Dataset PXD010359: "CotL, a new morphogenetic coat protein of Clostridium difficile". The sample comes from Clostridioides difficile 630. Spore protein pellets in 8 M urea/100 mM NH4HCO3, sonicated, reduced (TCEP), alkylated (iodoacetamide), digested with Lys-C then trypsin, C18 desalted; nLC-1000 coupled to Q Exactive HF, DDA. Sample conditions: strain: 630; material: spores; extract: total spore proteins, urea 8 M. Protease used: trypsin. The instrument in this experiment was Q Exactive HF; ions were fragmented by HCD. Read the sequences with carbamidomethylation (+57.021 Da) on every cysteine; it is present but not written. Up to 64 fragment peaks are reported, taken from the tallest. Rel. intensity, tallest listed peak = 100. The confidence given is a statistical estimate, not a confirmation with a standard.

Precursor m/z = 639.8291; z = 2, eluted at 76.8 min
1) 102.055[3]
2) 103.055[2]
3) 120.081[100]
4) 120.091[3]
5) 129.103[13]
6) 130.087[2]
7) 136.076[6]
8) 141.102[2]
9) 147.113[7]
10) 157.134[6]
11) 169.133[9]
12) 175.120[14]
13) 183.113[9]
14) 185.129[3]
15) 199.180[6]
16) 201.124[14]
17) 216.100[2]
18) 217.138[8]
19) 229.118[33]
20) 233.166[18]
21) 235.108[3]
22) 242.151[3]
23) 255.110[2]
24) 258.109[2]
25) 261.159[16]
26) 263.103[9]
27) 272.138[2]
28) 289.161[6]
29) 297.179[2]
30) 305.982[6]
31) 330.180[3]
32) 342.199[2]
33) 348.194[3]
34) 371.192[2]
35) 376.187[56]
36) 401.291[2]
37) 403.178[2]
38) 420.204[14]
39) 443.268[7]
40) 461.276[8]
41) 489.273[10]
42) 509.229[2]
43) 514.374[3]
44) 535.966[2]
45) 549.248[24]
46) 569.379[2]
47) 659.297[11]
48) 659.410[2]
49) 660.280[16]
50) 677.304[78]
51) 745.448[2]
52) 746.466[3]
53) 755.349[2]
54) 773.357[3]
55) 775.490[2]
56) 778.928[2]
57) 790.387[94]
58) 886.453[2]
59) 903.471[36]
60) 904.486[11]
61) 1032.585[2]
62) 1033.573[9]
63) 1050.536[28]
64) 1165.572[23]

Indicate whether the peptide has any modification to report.
No modification to report.

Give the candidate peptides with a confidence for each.
1) IDFLIQEMNR (99%)

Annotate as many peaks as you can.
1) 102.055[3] [imm(E)]
2) 103.055[2] [?]
3) 120.081[100] [imm(F)]
4) 120.091[3] [?]
5) 129.103[13] [?]
6) 130.087[2] [?]
7) 136.076[6] [?]
8) 141.102[2] [?]
9) 147.113[7] [?]
10) 157.134[6] [?]
11) 169.133[9] [?]
12) 175.120[14] [y1]
13) 183.113[9] [?]
14) 185.129[3] [?]
15) 199.180[6] [?]
16) 201.124[14] [a2]
17) 216.100[2] [?]
18) 217.138[8] [?]
19) 229.118[33] [b2]
20) 233.166[18] [FL-CO internal]
21) 235.108[3] [DF-CO internal]
22) 242.151[3] [IQ internal]
23) 255.110[2] [?]
24) 258.109[2] [QE internal]
25) 261.159[16] [FL internal]
26) 263.103[9] [DF internal]
27) 272.138[2] [y2-NH3]
28) 289.161[6] [y2]
29) 297.179[2] [?]
30) 305.982[6] [?]
31) 330.180[3] [?]
32) 342.199[2] [?]
33) 348.194[3] [a3]
34) 371.192[2] [IQE internal]
35) 376.187[56] [b3]
36) 401.291[2] [?]
37) 403.178[2] [y3-NH3]
38) 420.204[14] [y3]
39) 443.268[7] [?]
40) 461.276[8] [a4]
41) 489.273[10] [b4]
42) 509.229[2] [?]
43) 514.374[3] [?]
44) 535.966[2] [?]
45) 549.248[24] [y4]
46) 569.379[2] [?]
47) 659.297[11] [y5-H2O]
48) 659.410[2] [?]
49) 660.280[16] [y5-NH3]
50) 677.304[78] [y5]
51) 745.448[2] [?]
52) 746.466[3] [?]
53) 755.349[2] [?]
54) 773.357[3] [y6-NH3]
55) 775.490[2] [?]
56) 778.928[2] [?]
57) 790.387[94] [y6]
58) 886.453[2] [y7-NH3]
59) 903.471[36] [y7]
60) 904.486[11] [?]
61) 1032.585[2] [?]
62) 1033.573[9] [?]
63) 1050.536[28] [y8]
64) 1165.572[23] [y9]